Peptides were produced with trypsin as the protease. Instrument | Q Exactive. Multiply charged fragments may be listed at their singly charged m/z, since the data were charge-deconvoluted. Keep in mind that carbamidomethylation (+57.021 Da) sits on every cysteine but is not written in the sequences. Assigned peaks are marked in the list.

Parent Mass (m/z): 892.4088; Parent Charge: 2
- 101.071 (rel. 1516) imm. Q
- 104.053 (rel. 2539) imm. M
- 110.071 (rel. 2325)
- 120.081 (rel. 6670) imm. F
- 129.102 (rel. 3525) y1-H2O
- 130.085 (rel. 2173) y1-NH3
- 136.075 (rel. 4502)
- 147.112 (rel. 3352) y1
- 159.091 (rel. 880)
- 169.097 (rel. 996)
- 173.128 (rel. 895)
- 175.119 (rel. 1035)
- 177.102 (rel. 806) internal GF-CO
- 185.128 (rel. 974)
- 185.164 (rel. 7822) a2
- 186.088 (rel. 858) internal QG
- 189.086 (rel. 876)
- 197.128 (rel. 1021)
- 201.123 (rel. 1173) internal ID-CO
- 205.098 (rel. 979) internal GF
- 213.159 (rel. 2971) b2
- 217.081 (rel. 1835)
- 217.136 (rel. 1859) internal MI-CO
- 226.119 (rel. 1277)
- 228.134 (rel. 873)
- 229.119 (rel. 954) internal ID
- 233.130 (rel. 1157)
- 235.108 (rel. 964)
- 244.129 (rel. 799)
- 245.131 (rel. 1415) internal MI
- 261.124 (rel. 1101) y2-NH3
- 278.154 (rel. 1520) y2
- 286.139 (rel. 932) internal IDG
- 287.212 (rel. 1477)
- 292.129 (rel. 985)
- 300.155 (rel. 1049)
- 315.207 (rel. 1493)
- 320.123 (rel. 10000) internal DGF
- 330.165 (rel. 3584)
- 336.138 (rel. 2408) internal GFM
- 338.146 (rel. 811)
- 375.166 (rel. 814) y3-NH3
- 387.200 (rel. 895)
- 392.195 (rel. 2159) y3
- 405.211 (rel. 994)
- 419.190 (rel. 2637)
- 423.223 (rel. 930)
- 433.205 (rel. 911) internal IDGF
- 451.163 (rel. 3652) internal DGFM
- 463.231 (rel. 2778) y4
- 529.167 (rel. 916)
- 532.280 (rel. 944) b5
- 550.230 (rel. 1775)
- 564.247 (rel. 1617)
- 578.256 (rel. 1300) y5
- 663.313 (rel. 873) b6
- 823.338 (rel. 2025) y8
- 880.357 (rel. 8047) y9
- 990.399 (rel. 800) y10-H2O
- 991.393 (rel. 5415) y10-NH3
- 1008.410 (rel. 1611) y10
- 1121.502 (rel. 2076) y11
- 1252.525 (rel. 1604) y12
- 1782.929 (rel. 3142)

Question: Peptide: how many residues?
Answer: It contains 17 residues.

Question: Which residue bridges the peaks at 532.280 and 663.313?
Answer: The two peaks differ by 131.033; this matches methionine (M), residue mass 131.040.

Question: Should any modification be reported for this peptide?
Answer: Nope.

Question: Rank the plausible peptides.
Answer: VIDGFMIQGGGMDANMK
Est. probability: 99%
Other candidates: none

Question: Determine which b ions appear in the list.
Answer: b2, b5 and b6.

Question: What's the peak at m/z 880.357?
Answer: m/z 880.357 is identified as y9, representing the last 9 residues (GGGMDANMK), charge 1+.

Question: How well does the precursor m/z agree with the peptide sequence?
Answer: Compared with the calculated m/z (892.4124), the error amounts to -4.1 ppm.

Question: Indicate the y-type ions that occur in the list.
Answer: y1, y2, y3, y4, y5, y8, y9, y10, y11 and y12.